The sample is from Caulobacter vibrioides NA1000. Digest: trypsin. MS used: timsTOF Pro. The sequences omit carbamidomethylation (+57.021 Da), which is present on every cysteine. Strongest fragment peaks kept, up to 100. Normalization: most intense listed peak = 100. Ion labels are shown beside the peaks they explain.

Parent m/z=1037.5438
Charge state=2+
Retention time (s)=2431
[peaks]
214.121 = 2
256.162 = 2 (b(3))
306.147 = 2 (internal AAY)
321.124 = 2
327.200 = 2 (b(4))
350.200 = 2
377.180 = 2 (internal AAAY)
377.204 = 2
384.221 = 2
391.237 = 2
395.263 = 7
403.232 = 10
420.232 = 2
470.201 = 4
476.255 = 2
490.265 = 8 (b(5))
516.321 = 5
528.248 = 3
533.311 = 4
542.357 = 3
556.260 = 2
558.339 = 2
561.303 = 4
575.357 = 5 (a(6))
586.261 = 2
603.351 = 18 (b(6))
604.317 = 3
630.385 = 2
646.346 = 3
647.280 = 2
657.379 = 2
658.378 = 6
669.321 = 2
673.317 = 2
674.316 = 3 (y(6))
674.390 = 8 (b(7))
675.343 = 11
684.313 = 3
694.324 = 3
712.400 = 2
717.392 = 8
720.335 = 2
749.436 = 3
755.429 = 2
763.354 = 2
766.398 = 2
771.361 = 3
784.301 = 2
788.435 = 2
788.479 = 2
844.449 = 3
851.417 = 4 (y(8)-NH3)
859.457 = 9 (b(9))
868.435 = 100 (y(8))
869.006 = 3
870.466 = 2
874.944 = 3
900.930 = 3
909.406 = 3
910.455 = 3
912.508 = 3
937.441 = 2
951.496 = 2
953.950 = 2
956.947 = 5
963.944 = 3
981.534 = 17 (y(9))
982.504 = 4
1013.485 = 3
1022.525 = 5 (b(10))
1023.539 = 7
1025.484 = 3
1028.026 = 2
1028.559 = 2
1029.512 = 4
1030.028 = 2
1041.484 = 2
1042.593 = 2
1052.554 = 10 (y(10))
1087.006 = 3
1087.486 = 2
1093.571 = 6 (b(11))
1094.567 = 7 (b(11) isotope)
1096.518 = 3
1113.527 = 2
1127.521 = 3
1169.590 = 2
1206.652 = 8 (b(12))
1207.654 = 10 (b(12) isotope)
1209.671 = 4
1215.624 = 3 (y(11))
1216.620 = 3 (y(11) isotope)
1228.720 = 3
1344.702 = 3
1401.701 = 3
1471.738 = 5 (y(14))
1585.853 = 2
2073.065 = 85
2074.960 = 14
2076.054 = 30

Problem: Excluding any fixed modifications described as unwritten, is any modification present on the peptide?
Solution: No, none to report.

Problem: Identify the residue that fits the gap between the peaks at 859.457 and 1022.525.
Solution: Subtraction gives 163.068, which matches the residue mass of tyrosine (Y) (163.063).

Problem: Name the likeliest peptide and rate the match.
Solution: LAAAYLAGQYALPPPAEMAR [confident, 99%]

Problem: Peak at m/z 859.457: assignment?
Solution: m/z 859.457 corresponds to b(9), i.e. the first 9 residues (LAAAYLAGQ), charge 1+.

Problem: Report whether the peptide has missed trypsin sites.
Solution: Missed sites: 0.